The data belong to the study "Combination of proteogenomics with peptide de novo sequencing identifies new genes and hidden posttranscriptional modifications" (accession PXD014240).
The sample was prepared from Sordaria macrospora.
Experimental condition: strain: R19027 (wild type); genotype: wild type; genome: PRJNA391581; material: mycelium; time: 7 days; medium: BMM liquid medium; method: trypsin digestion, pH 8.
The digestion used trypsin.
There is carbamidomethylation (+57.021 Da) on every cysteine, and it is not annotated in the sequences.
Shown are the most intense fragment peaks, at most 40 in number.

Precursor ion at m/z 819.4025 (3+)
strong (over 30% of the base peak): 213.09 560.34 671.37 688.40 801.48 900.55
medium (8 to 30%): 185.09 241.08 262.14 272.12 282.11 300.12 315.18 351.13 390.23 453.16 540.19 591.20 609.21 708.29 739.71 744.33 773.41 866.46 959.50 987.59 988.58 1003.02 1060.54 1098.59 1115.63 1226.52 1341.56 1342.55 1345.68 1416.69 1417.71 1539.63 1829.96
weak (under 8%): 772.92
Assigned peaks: 262.14: y2, 390.23: y3, 560.34: y5, 688.40: y6, 801.48: y7, 900.55: y8, 987.59: y9, 1115.63: y10, 1345.68: y12, 772.92: y14(2+), 1829.96: y16, 241.08: b2, 453.16: b4, 540.19: b5, 1226.52: b11, 1341.56: b12, 671.37: y6-NH3, 609.21: b6-H2O, 708.29: b7-H2O, 1539.63: b14-NH3, 213.09: a2, 282.11: internal PDS-H2O, 300.12: internal PDS, 315.18: internal WK, 1342.55: b12 13C
Peptide candidates:
1. (pyro)-QEPDSSVWKADDQSVIQGLKDK 99%
PTMs: cyclisation to pyroglutamate on the N-terminus; Error: -0.4 ppm; Share of listed intensity explained: 71%; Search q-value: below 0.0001; Protein: 5-oxoprolinase (SMACR_03136, A0A8S8ZXX1); Residues: 557-578; Protein's organism: Sordaria macrospora; Observed mass: 2455.186 Da; Residues the ladder does not order: Q1-E2, P3-D4, V7-W8, K9-A10, G18-L19, D21-K22